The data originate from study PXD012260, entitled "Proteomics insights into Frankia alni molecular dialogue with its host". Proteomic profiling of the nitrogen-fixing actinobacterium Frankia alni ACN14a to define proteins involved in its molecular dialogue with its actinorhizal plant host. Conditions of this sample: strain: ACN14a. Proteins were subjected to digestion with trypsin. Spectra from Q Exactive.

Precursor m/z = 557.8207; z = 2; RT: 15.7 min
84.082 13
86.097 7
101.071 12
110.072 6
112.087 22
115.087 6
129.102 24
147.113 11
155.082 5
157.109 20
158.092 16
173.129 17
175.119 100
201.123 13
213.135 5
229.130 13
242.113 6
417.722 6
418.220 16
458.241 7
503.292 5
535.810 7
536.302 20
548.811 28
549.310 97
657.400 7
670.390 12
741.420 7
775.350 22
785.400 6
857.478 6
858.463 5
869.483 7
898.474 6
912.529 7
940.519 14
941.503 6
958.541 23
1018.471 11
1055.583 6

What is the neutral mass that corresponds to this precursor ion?
Multiplying (m/z − 1.00728) by 2 gives a neutral mass of 1113.627 Da.

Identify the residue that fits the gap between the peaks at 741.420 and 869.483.
The spacing of 128.063 matches glutamine (Q), whose residue mass is 128.059.

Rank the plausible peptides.
RTAELVAQAR
Assignment confidence: firm, 99%

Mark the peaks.
86.097	Imm-L/I
101.071	Imm-Q
112.087	Imm-R-NH3
157.109	y1-H2O
158.092	y1-NH3
175.119	y1
229.130	y2-NH3
458.241	b4
548.811	precursor-H2O^2
549.310	precursor-NH3^2
657.400	y6
670.390	b6
741.420	b7
857.478	y8
869.483	b8
912.529	a9
940.519	b9
941.503	y9-NH3
958.541	y9